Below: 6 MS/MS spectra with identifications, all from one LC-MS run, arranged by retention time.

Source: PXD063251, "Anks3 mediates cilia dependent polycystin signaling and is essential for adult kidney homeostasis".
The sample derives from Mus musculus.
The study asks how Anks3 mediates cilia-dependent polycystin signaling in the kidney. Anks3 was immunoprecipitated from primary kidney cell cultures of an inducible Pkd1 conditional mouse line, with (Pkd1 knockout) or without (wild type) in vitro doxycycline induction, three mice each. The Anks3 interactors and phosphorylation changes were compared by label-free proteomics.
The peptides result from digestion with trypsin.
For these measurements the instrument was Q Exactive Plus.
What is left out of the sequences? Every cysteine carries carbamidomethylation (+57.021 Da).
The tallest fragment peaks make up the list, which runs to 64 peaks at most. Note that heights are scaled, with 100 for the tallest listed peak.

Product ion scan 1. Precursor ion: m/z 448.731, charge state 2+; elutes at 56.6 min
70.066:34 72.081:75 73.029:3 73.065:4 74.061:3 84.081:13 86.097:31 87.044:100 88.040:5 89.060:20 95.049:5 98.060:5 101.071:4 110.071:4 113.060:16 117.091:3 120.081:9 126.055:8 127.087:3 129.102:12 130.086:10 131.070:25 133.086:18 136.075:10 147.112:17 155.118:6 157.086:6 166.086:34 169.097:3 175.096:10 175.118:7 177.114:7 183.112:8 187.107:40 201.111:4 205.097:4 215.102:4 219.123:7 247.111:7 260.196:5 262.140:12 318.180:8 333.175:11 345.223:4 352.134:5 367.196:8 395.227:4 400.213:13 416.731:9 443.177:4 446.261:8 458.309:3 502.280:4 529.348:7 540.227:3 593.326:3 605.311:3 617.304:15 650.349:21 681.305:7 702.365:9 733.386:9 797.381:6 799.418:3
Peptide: VM(ox)GFLADK, probability 99%
Share of listed intensity explained: 38%
Backbone bonds with an ion: 7 of 7
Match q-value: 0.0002
Protein's organism: Mus musculus
Neutral mass: 895.447 Da
Fragment ions:
| m/z | ion |
|---|---|
| 72.081 | immonium V |
| 84.081 | immonium K-NH3 |
| 86.097 | immonium L/I |
| 88.040 | immonium D |
| 120.081 | immonium F |
| 129.102 | y1-H2O+ |
| 130.086 | y1-NH3+ |
| 147.112 | y1+ |
| 183.112 | b2-CH4SO+ |
| 247.111 | b2+ |
| 262.140 | y2+ |
| 318.180 | internal GFL |
| 333.175 | y3+ |
| 352.134 | internal M(ox)GF |
| 416.731 | p-CH4SO++ |
| 446.261 | y4+ |
| 593.326 | y5+ |
| 617.304 | b6-H2O+ |
| 650.349 | y6+ |
| 733.386 | y7-CH4SO+ |
| 797.381 | y7+ |

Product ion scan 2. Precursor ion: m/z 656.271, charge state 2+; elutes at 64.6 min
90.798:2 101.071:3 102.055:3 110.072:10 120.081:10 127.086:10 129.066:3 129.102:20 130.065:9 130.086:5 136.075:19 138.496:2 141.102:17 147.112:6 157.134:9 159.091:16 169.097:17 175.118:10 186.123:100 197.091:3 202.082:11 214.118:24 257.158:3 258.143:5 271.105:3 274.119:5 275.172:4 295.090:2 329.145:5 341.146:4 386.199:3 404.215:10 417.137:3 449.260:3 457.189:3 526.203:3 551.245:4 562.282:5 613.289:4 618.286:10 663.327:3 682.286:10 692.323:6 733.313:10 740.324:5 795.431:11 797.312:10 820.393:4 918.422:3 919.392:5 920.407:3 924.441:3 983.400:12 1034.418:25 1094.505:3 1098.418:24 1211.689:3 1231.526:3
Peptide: NVDWDMM(ox)EQK, probability 90%; or NVDWDM(ox)MEQK, probability 10%
Too few site-determining ions to place the modification firmly.
Share of listed intensity explained: 61%
Backbone bonds with an ion: 8 of 9
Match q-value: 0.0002
Protein's organism: Mus musculus
Neutral mass: 1310.527 Da
Fragment ions, assuming the first:
| m/z | ion |
|---|---|
| 101.071 | immonium Q |
| 102.055 | immonium E |
| 129.102 | y1-H2O+ |
| 130.086 | y1-NH3+ |
| 147.112 | y1+ |
| 159.091 | immonium W |
| 186.123 | a2+ |
| 197.091 | b2-NH3+ |
| 214.118 | b2+ |
| 257.158 | y2-H2O+ |
| 258.143 | y2-NH3+ |
| 275.172 | y2+ |
| 329.145 | b3+ |
| 386.199 | y3-H2O+ |
| 404.215 | y3+ |
| 417.137 | internal DWD |
| 551.245 | y4+ |
| 618.286 | y5-CH4SO+ |
| 682.286 | y5+ |
| 733.313 | y6-CH4SO+ |
| 797.312 | y6+ |
| 919.392 | y7-CH4SO+ |
| 983.400 | y7+ |
| 1034.418 | y8-CH4SO+ |
| 1098.418 | y8+ |

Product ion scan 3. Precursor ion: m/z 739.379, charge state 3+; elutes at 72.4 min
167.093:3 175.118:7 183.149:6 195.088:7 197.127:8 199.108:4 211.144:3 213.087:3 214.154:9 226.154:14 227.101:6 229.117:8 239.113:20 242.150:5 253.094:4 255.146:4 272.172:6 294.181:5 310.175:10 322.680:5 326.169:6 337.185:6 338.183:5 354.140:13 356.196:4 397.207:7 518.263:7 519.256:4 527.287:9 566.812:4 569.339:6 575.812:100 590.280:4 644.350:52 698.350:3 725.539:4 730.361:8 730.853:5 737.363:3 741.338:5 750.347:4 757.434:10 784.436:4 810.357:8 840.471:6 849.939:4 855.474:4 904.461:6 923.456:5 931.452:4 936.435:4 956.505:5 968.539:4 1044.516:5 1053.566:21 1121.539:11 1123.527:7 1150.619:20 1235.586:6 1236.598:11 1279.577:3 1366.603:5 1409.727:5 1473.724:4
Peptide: KPEYPKPDTQQM(ox)IPFQPR, probability 99%
Share of listed intensity explained: 28%
Backbone bonds with an ion: 11 of 17
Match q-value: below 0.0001
Neutral mass: 2215.115 Da
Fragment ions:
| m/z | ion |
|---|---|
| 175.118 | y1+ |
| 226.154 | b2+ |
| 255.146 | y2-NH3+ |
| 272.172 | y2+ |
| 322.680 | y5++ |
| 337.185 | b3-H2O+ |
| 518.263 | b4+ |
| 644.350 | y5+ |
| 730.361 | b12++ |
| 737.363 | y12++ |
| 757.434 | y6+ |
| 840.471 | b7+ |
| 849.939 | y14++ |
| 904.461 | y7+ |
| 931.452 | y15++ |
| 1044.516 | y17++ |
| 1409.727 | y12-CH4SO+ |
| 1473.724 | y12+ |

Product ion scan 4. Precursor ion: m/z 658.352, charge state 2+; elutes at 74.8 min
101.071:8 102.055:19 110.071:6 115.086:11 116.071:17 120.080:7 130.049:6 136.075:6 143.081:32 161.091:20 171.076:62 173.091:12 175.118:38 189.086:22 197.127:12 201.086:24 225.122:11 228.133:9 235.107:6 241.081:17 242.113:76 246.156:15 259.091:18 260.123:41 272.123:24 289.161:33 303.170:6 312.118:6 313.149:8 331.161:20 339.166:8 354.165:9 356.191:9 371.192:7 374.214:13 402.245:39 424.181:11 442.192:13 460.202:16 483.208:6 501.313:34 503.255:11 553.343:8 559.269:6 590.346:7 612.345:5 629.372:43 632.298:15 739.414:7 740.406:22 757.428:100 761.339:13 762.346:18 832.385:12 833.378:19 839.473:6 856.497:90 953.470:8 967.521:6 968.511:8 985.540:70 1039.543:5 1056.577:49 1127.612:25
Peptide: STAAEVQQVLNR, probability 99%
Share of listed intensity explained: 77%
Backbone bonds with an ion: 10 of 11
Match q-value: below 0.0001
Neutral mass: 1314.689 Da
Fragment ions:
| m/z | ion |
|---|---|
| 101.071 | immonium Q |
| 102.055 | immonium E |
| 115.086 | internal AA-CO |
| 143.081 | internal AA |
| 161.091 | a2+ |
| 171.076 | b2-H2O+ |
| 173.091 | internal TA |
| 175.118 | y1+ |
| 189.086 | b2+ |
| 201.086 | internal AE |
| 228.133 | internal VQ |
| 242.113 | b3-H2O+ |
| 260.123 | b3+ |
| 272.123 | internal AAE |
| 289.161 | y2+ |
| 313.149 | b4-H2O+ |
| 331.161 | b4+ |
| 356.191 | internal VQQ |
| 371.192 | internal AAEV |
| 402.245 | y3+ |
| 442.192 | b5-H2O+ |
| 460.202 | b5+ |
| 501.313 | y4+ |
| 559.269 | b6+ |
| 612.345 | y5-NH3+ |
| 629.372 | y5+ |
| 740.406 | y6-NH3+ |
| 757.428 | y6+ |
| 839.473 | y7-NH3+ |
| 856.497 | y7+ |
| 967.521 | y8-H2O+ |
| 968.511 | y8-NH3+ |
| 985.540 | y8+ |
| 1039.543 | y9-NH3+ |
| 1056.577 | y9+ |
| 1127.612 | y10+ |

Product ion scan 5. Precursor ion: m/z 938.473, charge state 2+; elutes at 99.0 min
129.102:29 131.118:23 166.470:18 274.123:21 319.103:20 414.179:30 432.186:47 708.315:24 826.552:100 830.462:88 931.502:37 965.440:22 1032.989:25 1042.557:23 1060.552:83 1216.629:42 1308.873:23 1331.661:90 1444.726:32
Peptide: ICSALDGVETPSVTEAVK, probability 90%
Share of listed intensity explained: 70%
Backbone bonds with an ion: 7 of 17
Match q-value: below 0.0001
Protein's organism: Mus musculus
Neutral mass: 1874.931 Da
Fragment ions:
| m/z | ion |
|---|---|
| 129.102 | y1-H2O+ |
| 274.123 | b2+ |
| 319.103 | internal CSA |
| 414.179 | b4-H2O+ |
| 432.186 | b4+ |
| 830.462 | y8+ |
| 931.502 | y9+ |
| 1042.557 | y10-H2O+ |
| 1060.552 | y10+ |
| 1216.629 | y12+ |
| 1331.661 | y13+ |
| 1444.726 | y14+ |

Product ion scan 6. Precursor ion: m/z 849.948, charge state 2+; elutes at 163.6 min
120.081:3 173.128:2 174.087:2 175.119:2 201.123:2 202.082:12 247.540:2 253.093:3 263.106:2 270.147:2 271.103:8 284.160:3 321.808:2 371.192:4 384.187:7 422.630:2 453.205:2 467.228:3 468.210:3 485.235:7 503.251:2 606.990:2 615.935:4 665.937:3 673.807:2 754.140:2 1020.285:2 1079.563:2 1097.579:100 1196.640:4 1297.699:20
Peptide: NSSLTVPMFLSLFSR, probability 90%
Share of listed intensity explained: 81%
Backbone bonds with an ion: 5 of 14
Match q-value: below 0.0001
Protein's organism: Mus musculus
Neutral mass: 1697.881 Da
Fragment ions:
| m/z | ion |
|---|---|
| 120.081 | immonium F |
| 173.128 | internal SL-CO |
| 174.087 | a2+ |
| 175.119 | y1+ |
| 201.123 | internal SL |
| 202.082 | b2+ |
| 271.103 | b3-H2O+ |
| 384.187 | b4-H2O+ |
| 485.235 | b5-H2O+ |
| 503.251 | b5+ |
| 1079.563 | y9-H2O+ |
| 1097.579 | y9+ |
| 1196.640 | y10+ |
| 1297.699 | y11+ |